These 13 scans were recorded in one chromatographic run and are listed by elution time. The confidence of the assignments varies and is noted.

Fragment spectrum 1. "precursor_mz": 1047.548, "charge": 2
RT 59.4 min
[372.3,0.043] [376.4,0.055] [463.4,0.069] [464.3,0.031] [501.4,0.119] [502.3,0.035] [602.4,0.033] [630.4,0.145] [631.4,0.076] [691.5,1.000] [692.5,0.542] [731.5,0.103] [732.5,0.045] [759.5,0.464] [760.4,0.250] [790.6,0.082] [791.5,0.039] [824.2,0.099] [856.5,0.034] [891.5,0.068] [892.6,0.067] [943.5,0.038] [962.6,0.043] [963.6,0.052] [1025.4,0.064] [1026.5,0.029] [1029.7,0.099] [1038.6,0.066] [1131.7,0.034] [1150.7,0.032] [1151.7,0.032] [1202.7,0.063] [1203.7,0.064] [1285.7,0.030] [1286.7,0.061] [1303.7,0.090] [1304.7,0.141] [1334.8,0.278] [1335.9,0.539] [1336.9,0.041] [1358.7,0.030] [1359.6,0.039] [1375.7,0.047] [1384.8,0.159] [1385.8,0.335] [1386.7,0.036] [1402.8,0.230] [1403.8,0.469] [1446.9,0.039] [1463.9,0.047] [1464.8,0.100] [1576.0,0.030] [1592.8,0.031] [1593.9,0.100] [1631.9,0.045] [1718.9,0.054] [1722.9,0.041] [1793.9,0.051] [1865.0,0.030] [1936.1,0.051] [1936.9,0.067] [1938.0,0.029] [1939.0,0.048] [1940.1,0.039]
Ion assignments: 376.4 [y1], 463.4 [y2], 691.5 [y4], 790.6 [y5], 891.5 [y6], 962.6 [y7], 1150.7 [y9], 1334.8 [y11], 1463.9 [y12], 1592.8 [y13], 372.3 [b2], 501.4 [b3], 630.4 [b4], 759.5 [b5], 856.5 [b6], 943.5 [b7], 1131.7 [b9], 1202.7 [b10], 1303.7 [b11], 1402.8 [b12], 1446.9 [y12-NH3], 1576.0 [y13-NH3], 1285.7 [b11-H2O], 1384.8 [b12-H2O], 1385.8 [b12-NH3], 602.4 [a4], 731.5 [a5], 502.3 [b3 isotope], 631.4 [b4 isotope], 692.5 [y4 isotope], 760.4 [b5 isotope], 791.5 [y5 isotope], 1386.7 [b12-NH3 isotope]
Possible sequences:
1. [TMT6plex]-AAEEEPSTSATVPMSK[TMT6plex] as its M+1 isotope: 99%
PTMs: a TMT 6/10/11-plex tag on the N-terminus and a TMT 6/10/11-plex tag on K16
Intensity explained: 64%
Backbone bonds with an ion: 12 of 15
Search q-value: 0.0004

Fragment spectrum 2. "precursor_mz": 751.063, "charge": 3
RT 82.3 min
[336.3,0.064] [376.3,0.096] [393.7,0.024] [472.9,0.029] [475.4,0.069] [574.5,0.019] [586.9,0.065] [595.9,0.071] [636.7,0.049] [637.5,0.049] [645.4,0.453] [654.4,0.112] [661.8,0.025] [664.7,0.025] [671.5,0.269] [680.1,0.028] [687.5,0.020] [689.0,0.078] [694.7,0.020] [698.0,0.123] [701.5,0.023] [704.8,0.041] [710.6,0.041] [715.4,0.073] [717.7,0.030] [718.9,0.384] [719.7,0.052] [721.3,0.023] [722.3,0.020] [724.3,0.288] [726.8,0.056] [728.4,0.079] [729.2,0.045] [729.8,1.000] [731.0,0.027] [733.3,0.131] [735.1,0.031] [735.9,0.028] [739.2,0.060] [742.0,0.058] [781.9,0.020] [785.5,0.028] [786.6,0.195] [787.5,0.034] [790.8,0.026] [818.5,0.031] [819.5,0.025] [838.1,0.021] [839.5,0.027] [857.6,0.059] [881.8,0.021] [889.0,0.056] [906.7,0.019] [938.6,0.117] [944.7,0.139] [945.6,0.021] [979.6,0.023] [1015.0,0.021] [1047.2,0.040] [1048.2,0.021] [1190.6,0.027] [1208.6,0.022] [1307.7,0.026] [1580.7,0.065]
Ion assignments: 376.3 [y1], 475.4 [y2], 574.5 [y3], 671.5 [y4], 336.3 [y4^2+], 786.6 [y5], 857.6 [y6], 944.7 [y7], 472.9 [y7^2+], 818.5 [b6], 1208.6 [b10], 1307.7 [b11], 654.4 [b11^2+], 698.0 [b12^2+], 733.3 [b13^2+], 1580.7 [b14], 889.0 [b16^2+], 938.6 [b17^2+], 1190.6 [b10-H2O], 595.9 [b10-H2O^2+], 645.4 [b11-H2O^2+], 689.0 [b12-H2O^2+], 724.3 [b13-H2O^2+], 781.9 [b14-H2O^2+], 787.5 [y5 isotope], 945.6 [y7 isotope]
Possible sequences:
1. [TMT6plex]-TSN[Deamidated]GDLSDSTVSADPVVK[TMT6plex]: 80%

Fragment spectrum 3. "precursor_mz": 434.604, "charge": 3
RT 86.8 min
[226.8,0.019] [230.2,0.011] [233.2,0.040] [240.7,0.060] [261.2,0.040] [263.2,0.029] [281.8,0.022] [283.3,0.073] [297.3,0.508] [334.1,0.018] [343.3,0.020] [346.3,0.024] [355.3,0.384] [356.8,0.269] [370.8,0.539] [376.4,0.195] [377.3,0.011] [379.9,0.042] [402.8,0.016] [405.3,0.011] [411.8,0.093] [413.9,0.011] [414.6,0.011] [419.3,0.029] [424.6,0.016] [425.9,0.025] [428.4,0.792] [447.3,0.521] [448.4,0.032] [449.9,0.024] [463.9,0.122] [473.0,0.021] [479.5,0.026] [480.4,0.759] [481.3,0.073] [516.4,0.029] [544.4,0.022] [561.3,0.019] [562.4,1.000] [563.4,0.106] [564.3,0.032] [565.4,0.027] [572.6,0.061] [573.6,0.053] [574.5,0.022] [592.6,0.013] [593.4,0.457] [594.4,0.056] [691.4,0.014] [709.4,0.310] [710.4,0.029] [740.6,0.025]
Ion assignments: 376.4 [y1], 447.3 [y2], 562.4 [y3], 709.4 [y4], 355.3 [y4^2+], 411.8 [y5^2+], 343.3 [b1], 240.7 [b2^2+], 593.4 [b3], 297.3 [b3^2+], 740.6 [b4], 370.8 [b4^2+], 428.4 [b5^2+], 463.9 [b6^2+], 544.4 [y3-H2O], 480.4 [b2 or y6^2+], 377.3 [y1 isotope], 448.4 [y2 isotope], 563.4 [y3 isotope], 594.4 [b3 isotope], 710.4 [y4 isotope]
Possible sequences:
1. [TMT6plex]-LHIFN[Deamidated]AK[TMT6plex]: 99%
PTMs: a TMT 6/10/11-plex tag on the N-terminus, deamidation on N5 and a TMT 6/10/11-plex tag on K7
Intensity explained: 84%
Backbone bonds with an ion: 6 of 6
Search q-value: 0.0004

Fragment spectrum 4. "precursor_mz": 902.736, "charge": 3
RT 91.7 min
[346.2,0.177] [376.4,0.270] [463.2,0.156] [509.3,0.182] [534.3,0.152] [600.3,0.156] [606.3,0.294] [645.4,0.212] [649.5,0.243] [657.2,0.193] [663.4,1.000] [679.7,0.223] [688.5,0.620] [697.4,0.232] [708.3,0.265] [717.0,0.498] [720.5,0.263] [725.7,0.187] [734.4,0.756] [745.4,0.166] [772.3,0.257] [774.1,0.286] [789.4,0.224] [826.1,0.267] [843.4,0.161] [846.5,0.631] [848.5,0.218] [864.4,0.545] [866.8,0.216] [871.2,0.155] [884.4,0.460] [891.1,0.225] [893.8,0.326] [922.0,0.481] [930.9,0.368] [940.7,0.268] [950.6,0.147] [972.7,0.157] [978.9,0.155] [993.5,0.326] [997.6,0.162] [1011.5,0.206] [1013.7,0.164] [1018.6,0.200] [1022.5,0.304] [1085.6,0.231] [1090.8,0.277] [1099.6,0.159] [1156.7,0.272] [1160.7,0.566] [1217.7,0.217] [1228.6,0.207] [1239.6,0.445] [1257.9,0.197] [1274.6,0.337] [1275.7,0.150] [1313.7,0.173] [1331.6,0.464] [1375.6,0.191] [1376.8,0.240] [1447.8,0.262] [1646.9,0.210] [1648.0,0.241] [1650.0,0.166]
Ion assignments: none made
Possible sequences: no peptide assigned

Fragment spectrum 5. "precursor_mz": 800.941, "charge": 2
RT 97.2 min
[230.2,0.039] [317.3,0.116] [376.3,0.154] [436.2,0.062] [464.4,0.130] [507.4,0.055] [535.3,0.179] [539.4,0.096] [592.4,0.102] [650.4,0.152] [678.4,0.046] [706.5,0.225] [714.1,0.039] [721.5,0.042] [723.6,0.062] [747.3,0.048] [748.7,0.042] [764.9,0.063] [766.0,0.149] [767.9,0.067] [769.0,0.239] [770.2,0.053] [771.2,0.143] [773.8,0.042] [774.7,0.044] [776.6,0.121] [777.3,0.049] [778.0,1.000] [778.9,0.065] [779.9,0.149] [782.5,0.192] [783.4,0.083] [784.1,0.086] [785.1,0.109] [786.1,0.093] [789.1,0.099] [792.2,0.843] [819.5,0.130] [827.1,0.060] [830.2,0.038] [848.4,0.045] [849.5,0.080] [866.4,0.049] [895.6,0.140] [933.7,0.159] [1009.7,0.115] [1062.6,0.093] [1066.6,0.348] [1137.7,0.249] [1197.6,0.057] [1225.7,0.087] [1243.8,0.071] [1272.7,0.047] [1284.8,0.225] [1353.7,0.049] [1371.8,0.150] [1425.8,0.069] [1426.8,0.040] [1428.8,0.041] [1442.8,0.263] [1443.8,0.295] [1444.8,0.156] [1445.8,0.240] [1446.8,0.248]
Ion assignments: 376.3 [y1], 539.4 [y2], 782.5 [y4], 895.6 [y5], 1009.7 [y6], 1066.6 [y7], 1137.7 [y8], 1284.8 [y9], 317.3 [b1], 464.4 [b2], 535.3 [b3], 592.4 [b4], 706.5 [b5], 819.5 [b6], 933.7 [b7], 1062.6 [b8], 1225.7 [b9], 650.4 [y3-H2O], 436.2 [a2], 507.4 [a3], 678.4 [a5], 1197.6 [a9], 792.2 [parent-H2O^2+], 783.4 [y4 isotope]
Possible sequences:
1. [TMT6plex]-SFAGNLNT[Formyl]YK[TMT6plex]: 90%
PTMs: a TMT 6/10/11-plex tag on the N-terminus, formylation on T8 and a TMT 6/10/11-plex tag on K10
Intensity explained: 46%
Backbone bonds with an ion: 9 of 9
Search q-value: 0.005

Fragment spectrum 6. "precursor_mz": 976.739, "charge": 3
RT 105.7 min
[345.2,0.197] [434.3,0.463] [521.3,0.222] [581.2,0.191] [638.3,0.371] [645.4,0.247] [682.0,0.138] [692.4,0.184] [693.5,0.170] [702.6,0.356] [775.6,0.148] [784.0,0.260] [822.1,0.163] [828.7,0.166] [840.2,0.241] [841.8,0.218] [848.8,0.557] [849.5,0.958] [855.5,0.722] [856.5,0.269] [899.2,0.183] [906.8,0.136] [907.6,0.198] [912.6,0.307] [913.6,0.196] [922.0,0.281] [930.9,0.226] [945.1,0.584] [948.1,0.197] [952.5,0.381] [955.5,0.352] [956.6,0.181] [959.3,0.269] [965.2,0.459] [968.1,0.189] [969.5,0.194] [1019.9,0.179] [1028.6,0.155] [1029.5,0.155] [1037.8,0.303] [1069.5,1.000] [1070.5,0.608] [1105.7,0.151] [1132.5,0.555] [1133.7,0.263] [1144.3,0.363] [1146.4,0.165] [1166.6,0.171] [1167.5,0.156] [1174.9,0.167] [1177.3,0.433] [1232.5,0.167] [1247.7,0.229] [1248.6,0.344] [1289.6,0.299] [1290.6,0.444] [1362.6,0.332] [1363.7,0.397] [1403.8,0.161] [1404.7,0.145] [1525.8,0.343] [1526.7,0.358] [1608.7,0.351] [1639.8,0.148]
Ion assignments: 434.3 [y4], 638.3 [y6], 955.5 [y9], 1069.5 [y10], 1232.5 [y11], 1289.6 [y12], 645.4 [y12^2+], 1403.8 [y13], 702.6 [y13^2+], 784.0 [y14^2+], 899.2 [y16^2+], 1037.8 [y19^2+], 521.3 [b3], 692.4 [b6], 855.5 [b7], 912.6 [b8], 969.5 [b9], 1132.5 [b10], 1247.7 [b11], 1362.6 [b12], 682.0 [b12^2+], 1525.8 [b13], 1639.8 [b14], 848.8 [b15^2+], 1146.4 [b20^2+], 1174.9 [b21^2+], 1028.6 [y19-H2O^2+], 840.2 [b15-H2O^2+], 856.5 [b7 isotope], 913.6 [b8 isotope], 956.6 [y9 isotope], 1070.5 [y10 isotope], 1133.7 [b10 isotope], 1404.7 [y13 isotope], 1526.7 [b13 isotope]
Possible sequences:
1. [TMT6plex]-GAYGGGYGGYDDYNGYND[Dehydrated]GYGFGSDR: 75%

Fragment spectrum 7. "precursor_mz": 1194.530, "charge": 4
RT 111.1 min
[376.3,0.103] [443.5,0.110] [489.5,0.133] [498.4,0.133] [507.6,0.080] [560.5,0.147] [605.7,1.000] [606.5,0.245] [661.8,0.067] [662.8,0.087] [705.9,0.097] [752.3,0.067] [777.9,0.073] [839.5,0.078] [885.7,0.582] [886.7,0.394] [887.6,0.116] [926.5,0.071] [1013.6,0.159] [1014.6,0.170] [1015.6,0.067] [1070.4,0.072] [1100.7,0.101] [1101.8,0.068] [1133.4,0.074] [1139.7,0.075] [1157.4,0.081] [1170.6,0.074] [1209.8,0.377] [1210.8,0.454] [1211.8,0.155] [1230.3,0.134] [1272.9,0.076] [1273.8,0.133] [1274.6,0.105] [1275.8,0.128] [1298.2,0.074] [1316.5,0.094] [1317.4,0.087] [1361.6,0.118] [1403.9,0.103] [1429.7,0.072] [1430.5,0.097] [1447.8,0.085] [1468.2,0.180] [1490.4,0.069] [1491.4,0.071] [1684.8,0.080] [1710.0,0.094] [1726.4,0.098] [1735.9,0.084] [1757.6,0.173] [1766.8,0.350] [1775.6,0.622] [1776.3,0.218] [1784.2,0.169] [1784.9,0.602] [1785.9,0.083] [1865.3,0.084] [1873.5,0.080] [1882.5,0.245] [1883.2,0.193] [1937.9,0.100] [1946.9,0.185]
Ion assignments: none made
Possible sequences: no reliable match

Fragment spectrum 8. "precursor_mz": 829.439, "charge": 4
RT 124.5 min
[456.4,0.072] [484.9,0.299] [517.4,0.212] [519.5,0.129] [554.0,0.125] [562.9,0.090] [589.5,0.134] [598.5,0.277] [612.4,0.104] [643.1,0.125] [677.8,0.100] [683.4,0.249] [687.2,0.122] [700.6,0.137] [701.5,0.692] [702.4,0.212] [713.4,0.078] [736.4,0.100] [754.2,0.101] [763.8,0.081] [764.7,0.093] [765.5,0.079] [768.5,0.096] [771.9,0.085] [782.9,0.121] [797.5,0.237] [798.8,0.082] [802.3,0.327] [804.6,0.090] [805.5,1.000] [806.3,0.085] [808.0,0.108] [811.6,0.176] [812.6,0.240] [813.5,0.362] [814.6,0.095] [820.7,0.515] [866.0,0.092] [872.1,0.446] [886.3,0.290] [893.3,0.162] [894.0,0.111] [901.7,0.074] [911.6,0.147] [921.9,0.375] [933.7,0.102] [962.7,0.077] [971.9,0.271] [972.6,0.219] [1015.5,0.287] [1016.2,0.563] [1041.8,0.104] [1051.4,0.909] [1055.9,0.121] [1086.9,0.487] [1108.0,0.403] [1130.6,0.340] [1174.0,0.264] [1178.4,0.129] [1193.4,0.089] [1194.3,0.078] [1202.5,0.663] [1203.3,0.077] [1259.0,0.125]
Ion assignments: 612.4 [y6], 713.4 [y7], 921.9 [y17^2+], 972.6 [y18^2+], 1016.2 [y19^2+], 1051.4 [y20^2+], 1086.9 [y21^2+], 1130.6 [y22^2+], 1174.0 [y23^2+], 1202.5 [y24^2+], 802.3 [y24^3+], 1259.0 [y25^2+], 872.1 [y26^3+], 933.7 [y28^3+], 517.4 [b3], 701.5 [b5], 911.6 [b7], 971.9 [b18^2+], 683.4 [b5-H2O], 702.4 [b5 isotope]
Possible sequences:
1. [TMT6plex]-SLSPSPLGSSAASTALERPSFLSQ[Deamidated]TGHGVSR: 70%
2. [TMT6plex]-SLSPSPLGSSAASTALERPSFLSQTGHGVSR as its M+1 isotope: 20%

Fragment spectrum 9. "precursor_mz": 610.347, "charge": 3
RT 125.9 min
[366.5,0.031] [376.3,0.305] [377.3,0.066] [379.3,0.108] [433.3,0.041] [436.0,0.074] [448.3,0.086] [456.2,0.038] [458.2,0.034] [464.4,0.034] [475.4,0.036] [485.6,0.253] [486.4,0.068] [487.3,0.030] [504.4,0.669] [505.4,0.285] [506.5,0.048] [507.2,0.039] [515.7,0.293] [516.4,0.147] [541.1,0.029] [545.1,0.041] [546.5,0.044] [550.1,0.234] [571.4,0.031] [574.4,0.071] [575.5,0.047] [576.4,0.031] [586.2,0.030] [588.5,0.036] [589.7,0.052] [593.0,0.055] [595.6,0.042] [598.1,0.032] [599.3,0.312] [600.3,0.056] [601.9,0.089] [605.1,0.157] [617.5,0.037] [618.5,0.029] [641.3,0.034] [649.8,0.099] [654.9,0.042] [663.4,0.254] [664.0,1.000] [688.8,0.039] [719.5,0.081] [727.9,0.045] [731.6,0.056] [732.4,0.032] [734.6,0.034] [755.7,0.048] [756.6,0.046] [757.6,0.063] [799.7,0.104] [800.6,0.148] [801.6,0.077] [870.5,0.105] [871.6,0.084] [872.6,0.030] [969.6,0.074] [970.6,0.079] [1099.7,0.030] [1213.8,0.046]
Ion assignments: 376.3 [y1], 504.4 [y2], 617.5 [y3], 731.6 [y4], 448.3 [b2], 870.5 [b6], 969.6 [b7], 485.6 [b7^2+], 550.1 [b8^2+], 663.4 [b10^2+], 377.3 [y1 isotope], 505.4 [y2 isotope], 732.4 [y4 isotope]
Possible sequences:
1. [TMT6plex]-SMPPLDVENIQK[TMT6plex]: 99%
PTMs: a TMT 6/10/11-plex tag on the N-terminus and a TMT 6/10/11-plex tag on K12
Intensity explained: 36%
Backbone bonds with an ion: 7 of 11
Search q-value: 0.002

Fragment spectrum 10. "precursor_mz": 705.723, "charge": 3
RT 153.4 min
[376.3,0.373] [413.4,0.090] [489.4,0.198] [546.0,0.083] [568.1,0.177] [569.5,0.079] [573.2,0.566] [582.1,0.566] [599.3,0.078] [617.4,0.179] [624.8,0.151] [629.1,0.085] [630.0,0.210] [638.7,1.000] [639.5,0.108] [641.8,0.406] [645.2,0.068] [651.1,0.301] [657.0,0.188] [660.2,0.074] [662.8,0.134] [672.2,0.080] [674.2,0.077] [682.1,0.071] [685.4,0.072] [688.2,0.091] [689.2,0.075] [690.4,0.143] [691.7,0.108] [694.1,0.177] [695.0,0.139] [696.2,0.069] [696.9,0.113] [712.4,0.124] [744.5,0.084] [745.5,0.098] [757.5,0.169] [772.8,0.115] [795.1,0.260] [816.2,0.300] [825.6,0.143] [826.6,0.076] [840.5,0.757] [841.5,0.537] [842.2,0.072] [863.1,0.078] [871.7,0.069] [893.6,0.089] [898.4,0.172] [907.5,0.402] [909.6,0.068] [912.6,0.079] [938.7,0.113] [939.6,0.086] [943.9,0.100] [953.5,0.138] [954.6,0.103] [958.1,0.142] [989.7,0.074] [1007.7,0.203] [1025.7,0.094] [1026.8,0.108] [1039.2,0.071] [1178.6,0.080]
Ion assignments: 629.1 [y6], 840.5 [y8], 953.5 [y9], 546.0 [y10^2+], 599.3 [b4], 712.4 [b5], 825.6 [b6], 938.7 [b7], 1025.7 [b8], 582.1 [b9^2+], 638.7 [b10^2+], 772.8 [b13^2+], 871.7 [b15^2+], 651.1 [b17^3+], 1007.7 [b8-H2O], 826.6 [b6 isotope], 939.6 [b7 isotope], 954.6 [y9 isotope]
Possible sequences:
1. [TMT6plex]-TPNGLILSHLPNGPTAHF: 99%
PTMs: a TMT 6/10/11-plex tag on the N-terminus
Intensity explained: 36%
Backbone bonds with an ion: 11 of 17
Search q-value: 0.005

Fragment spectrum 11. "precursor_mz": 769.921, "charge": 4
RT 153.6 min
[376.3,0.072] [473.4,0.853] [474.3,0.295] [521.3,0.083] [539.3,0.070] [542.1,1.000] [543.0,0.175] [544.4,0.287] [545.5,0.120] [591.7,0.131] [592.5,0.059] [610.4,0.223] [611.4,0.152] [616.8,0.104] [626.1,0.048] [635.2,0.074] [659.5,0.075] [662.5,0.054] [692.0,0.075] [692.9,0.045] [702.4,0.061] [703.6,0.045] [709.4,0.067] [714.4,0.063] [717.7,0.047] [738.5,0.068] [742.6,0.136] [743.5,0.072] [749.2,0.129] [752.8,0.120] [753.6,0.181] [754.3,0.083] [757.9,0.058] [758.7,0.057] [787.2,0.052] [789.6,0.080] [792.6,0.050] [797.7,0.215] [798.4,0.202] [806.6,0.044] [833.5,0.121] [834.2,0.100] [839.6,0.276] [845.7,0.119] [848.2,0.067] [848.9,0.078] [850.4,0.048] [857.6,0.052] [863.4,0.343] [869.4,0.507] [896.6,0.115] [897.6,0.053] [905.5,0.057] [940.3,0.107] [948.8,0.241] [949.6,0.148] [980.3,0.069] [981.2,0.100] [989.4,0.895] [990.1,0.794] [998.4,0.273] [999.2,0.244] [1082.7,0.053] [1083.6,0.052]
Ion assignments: 376.3 [y1], 473.4 [y2], 544.4 [y3], 702.4 [y5], 789.6 [y6], 1082.7 [y9], 542.1 [y9^2+], 742.6 [y13^2+], 659.5 [b5], 797.7 [b15^2+], 848.2 [b16^2+], 948.8 [b18^2+], 998.4 [b19^2+], 989.4 [b19-H2O^2+], 474.3 [y2 isotope], 545.5 [y3 isotope]
Possible sequences:
1. [TMT6plex]-TVGTALSSSGMTSIATNSVPPVSSAAPK[TMT6plex]: 90%
PTMs: a TMT 6/10/11-plex tag on the N-terminus and a TMT 6/10/11-plex tag on K28
Intensity explained: 44%
Backbone bonds with an ion: 10 of 27
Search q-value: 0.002

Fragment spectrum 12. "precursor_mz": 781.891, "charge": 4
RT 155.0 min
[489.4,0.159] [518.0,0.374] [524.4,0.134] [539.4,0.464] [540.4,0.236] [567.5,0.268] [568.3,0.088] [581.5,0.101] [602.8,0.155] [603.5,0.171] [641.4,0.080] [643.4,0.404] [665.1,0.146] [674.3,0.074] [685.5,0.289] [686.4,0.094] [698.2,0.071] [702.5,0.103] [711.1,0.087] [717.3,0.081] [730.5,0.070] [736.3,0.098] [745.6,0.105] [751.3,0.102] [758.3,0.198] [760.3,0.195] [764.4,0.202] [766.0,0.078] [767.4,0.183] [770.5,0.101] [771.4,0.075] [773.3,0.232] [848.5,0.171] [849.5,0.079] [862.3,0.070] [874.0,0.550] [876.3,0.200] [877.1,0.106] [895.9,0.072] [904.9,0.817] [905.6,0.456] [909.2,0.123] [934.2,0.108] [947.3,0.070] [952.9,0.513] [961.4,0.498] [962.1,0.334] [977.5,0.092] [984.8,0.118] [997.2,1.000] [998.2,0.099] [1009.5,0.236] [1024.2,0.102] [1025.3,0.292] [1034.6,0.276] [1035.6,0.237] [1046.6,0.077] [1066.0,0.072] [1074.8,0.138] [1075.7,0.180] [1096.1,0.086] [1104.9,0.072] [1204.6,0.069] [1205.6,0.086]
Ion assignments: 524.4 [y4], 770.5 [y6], 876.3 [y15^2+], 904.9 [y16^2+], 961.4 [y17^2+], 1074.8 [y20^2+], 685.5 [b5], 848.5 [b6], 977.5 [b7], 1034.6 [b8], 518.0 [b8^2+], 1204.6 [b10], 1104.9 [b20^2+], 686.4 [b5 isotope], 849.5 [b6 isotope]
Possible sequences:
1. [TMT6plex]-TTD[Dehydrated]GVYEGVAIGGDRYPGSTFMDHVLR: 15%
2. [TMT6plex]-TT[Dehydrated]DGVYEGVAIGGDRYPGSTFMDHVLR: 10%
3. [TMT6plex]-T[Dehydrated]TDGVYEGVAIGGDRYPGSTFMDHVLR: 10%

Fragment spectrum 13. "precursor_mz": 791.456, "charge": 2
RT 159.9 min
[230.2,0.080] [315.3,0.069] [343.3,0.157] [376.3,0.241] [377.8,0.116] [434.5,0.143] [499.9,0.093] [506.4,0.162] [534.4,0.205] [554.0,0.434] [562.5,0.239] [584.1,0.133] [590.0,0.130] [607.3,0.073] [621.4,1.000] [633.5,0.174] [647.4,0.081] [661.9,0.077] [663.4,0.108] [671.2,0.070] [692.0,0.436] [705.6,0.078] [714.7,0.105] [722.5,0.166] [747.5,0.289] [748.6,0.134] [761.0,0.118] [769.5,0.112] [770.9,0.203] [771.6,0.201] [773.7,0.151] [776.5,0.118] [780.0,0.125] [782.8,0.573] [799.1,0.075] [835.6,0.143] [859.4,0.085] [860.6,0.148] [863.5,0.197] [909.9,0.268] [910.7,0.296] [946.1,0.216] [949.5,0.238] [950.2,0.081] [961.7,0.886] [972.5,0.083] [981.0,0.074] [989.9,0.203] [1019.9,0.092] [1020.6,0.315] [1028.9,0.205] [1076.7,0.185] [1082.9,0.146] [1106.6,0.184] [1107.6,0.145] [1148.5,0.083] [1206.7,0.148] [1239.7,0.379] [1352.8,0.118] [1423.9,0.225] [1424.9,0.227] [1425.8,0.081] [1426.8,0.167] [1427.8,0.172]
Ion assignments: 376.3 [y1], 562.5 [y2], 633.5 [y3], 747.5 [y4], 860.6 [y5], 961.7 [y6], 1076.7 [y7], 1239.7 [y8], 343.3 [b1], 506.4 [b2], 621.4 [b3], 722.5 [b4], 835.6 [b5], 949.5 [b6], 1020.6 [b7], 1206.7 [b8], 315.3 [a1], 782.8 [parent-H2O^2+], 748.6 [y4 isotope]
Possible sequences:
1. [TMT6plex]-LYDTLNAWK[TMT6plex]: 99%
PTMs: a TMT 6/10/11-plex tag on the N-terminus and a TMT 6/10/11-plex tag on K9
Intensity explained: 45%
Backbone bonds with an ion: 8 of 8
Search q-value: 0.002

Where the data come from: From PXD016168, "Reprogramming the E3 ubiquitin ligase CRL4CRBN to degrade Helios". The biological source of the sample is Homo sapiens. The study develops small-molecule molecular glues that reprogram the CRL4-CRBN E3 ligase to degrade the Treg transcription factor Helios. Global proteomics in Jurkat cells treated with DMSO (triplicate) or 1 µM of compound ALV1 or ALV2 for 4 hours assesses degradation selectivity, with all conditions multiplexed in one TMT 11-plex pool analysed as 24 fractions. Conditions of this sample: run type: fraction series; strain: Jurkat; material: cells; health: T-cell acute lymphoblastic leukemia cell line; time: 4 hours; tmt channels: vehicle (DMSO) x3, ALV1 1 µM, ALV2 1 µM; fraction: 12. Protease for the digest: trypsin. Acquisition details: instrument Orbitrap Fusion Lumos, fragmentation CID. Expect fragment mass errors of up to 0.5 m/z.